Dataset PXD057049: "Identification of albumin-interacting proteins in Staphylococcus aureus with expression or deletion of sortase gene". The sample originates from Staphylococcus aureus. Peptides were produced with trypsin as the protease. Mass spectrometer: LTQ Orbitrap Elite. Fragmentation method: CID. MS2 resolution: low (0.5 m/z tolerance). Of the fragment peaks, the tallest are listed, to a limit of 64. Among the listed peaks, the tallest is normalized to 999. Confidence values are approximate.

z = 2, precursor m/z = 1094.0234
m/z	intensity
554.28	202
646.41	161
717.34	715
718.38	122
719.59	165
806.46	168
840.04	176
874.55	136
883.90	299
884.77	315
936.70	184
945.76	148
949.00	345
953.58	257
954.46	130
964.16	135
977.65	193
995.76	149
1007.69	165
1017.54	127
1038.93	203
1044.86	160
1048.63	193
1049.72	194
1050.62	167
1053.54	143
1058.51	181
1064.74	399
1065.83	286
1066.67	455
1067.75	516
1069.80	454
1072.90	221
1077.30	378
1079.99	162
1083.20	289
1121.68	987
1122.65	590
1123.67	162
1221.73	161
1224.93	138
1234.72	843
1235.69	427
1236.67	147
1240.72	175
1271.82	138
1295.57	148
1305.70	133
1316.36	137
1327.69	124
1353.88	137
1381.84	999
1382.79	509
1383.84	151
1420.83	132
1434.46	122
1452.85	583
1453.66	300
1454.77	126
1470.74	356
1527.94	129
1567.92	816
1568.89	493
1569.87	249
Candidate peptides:
  YQEAKDAFLGSFLYEYSR	confident
Modifications: none
Elemental formula: C102H143N23O31
Matched intensity: 56%
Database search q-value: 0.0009
Protein's organism: Bos taurus
Neutral mass: 2186.032 Da
Order taken from the database: Y1-K5, F12-L13, E15-R18
Peak identities:
| m/z | ion |
|---|---|
| 554.28 | y4 |
| 717.34 | y5 |
| 806.46 | b7 |
| 953.58 | b8 |
| 954.46 | b8 13C |
| 977.65 | y7 |
| 1048.63 | b9-H2O |
| 1049.72 | b9-NH3 |
| 1064.74 | y8 |
| 1065.83 | y8 13C |
| 1066.67 | b9 |
| 1121.68 | y9 |
| 1122.65 | y9 13C |
| 1234.72 | y10 |
| 1235.69 | y10 13C |
| 1381.84 | y11 |
| 1382.79 | y11 13C |
| 1452.85 | y12 |
| 1453.66 | y12 13C |
| 1470.74 | b13 |
| 1567.92 | y13 |
| 1568.89 | y13 13C |